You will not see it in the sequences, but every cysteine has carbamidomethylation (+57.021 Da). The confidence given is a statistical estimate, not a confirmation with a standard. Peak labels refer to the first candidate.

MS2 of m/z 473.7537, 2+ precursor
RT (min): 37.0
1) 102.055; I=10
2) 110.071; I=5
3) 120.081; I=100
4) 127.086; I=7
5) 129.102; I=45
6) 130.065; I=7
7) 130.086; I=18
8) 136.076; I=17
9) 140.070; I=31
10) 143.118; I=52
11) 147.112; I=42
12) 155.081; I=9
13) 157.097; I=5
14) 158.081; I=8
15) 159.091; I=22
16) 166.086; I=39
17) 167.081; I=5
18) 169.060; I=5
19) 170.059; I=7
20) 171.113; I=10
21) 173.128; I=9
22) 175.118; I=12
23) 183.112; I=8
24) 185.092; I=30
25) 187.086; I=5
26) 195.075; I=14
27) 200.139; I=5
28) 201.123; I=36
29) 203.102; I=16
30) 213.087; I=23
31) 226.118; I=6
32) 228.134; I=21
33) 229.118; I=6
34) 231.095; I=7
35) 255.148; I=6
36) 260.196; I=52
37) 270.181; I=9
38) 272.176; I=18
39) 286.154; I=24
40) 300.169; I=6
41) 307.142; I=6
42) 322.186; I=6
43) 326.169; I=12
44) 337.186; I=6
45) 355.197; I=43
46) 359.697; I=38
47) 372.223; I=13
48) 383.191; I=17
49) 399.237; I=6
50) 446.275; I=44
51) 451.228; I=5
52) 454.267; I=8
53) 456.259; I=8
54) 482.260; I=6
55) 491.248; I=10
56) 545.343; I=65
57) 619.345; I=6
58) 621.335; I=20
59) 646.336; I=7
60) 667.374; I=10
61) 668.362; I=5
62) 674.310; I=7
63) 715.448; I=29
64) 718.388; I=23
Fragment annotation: 175.118 is y1, 322.186 is y2, 451.228 is y3, 621.335 is y5, 718.388 is y6, 359.697 is y6^2, 229.118 is b2, 326.169 is b3, 383.191 is b4, 201.123 is a2, 355.197 is a4, 102.055 is imm. E, 120.081 is imm. F
Proposed sequence: DIPGIEFR
Confidence: firm, 99%
PTMs: none | Formula: C43H67N11O13 | Theoretical neutral mass: 945.4920 Da | Precursor error: +0.9 ppm | Bonds covered: 6 of 7 | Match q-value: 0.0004 | Order not fixed by the main ion series: D1-I2

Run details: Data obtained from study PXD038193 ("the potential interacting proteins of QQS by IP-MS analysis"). This sample is of Arabidopsis thaliana origin. Sample details: material: anthers; time: flower stage 12-15; genotype: wild type; extract: anti-FLAG immunoprecipitation. Enzyme: trypsin. Recorded with HCD fragmentation (instrument: LTQ).